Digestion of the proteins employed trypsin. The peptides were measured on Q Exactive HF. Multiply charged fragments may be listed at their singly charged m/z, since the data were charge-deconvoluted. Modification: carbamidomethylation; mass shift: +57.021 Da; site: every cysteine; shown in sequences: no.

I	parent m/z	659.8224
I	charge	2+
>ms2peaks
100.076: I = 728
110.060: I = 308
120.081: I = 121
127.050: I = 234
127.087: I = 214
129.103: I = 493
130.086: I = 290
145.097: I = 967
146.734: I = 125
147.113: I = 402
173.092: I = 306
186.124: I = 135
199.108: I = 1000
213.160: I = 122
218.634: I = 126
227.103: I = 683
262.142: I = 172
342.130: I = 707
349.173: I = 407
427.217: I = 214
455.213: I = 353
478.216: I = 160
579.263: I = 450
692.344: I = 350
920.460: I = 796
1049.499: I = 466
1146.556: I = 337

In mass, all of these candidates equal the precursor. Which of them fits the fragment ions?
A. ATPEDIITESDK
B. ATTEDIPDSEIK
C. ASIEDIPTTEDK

Best fit: A
For the b and y ions, the match counts are 10 for A, 3 for B and 2 for C.

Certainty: very strong, 99%
Peak assignments: y1 = 147.113 | y2 = 262.142 | y3 = 349.173 | y4 = 478.216 | y5 = 579.263 | y6 = 692.344 | y8 = 920.460 | y9 = 1049.499 | y10 = 1146.556 | b2 = 173.092 | y1-H2O = 129.103 | y1-NH3 = 130.086 | a2 = 145.097 | TP internal = 199.108 | PE internal = 227.103 | PED internal = 342.130 | PEDI internal = 455.213